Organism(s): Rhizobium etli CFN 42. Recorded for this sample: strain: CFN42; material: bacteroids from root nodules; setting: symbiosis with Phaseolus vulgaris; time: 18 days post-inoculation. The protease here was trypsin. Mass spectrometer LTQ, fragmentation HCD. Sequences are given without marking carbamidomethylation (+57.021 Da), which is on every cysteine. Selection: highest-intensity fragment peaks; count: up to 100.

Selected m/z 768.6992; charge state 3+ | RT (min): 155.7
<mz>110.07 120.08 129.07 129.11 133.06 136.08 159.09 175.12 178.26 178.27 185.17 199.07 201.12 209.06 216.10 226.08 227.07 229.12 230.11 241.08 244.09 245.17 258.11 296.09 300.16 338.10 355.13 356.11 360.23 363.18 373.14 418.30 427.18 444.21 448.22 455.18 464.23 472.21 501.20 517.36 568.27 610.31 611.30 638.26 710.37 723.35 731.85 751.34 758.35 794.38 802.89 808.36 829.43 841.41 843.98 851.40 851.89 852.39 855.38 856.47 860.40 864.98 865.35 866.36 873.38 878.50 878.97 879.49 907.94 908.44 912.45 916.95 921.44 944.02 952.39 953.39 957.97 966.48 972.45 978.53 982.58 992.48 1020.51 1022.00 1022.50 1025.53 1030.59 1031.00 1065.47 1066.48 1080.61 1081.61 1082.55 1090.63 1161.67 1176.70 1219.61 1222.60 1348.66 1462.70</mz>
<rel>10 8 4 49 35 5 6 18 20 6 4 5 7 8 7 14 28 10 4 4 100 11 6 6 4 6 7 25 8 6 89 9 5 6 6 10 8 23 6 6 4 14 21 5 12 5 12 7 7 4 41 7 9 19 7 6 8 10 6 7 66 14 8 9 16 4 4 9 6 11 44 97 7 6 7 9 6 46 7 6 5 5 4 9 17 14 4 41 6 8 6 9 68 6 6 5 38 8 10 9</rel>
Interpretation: DQEVIDAANEHGIAMVFTGMR
Est. probability: 99%
Modified residues: none
Formula: C97H154N28O33S2
Calculated mass: 2303.0675 Da
Mass error: +3.6 ppm
Matched intensity: 70%
Bonds covered: 17 of 20
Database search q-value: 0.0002
Residues whose order the peaks leave open: D1-Q2, G19-M20
Interpreted peaks: 175.12: y1; 363.18: y3; 464.23: y4; 611.30: y5; 710.37: y6; 841.41: y7; 912.45: y8; 1025.53: y9; 1082.55: y10; 1219.61: y11; 610.31: y11^2+; 1348.66: y12; 1462.70: y13; 731.85: y13^2+; 802.89: y15^2+; 860.40: y16^2+; 916.95: y17^2+; 966.48: y18^2+; 1031.00: y19^2+; 244.09: b2; 373.14: b3; 472.21: b4; 448.22: y8-NH3^2+; 794.38: y15-NH3^2+; 851.40: y16-H2O^2+; 851.89: y16-NH3^2+; 907.94: y17-H2O^2+; 908.44: y17-NH3^2+; 957.97: y18-NH3^2+; 1022.00: y19-H2O^2+; 1022.50: y19-NH3^2+; 226.08: b2-H2O; 227.07: b2-NH3; 355.13: b3-H2O; 356.11: b3-NH3; 455.18: b4-NH3; 723.35: b14-H2O^2+; 216.10: a2; 444.21: a4; 201.12: int(EV-CO); 229.12: int(EV); 230.11: int(QE-CO); 258.11: int(QE); 300.16: int(IDA); 110.07: immonium H; 120.08: immonium F; 852.39: y16-NH3^2+ M+1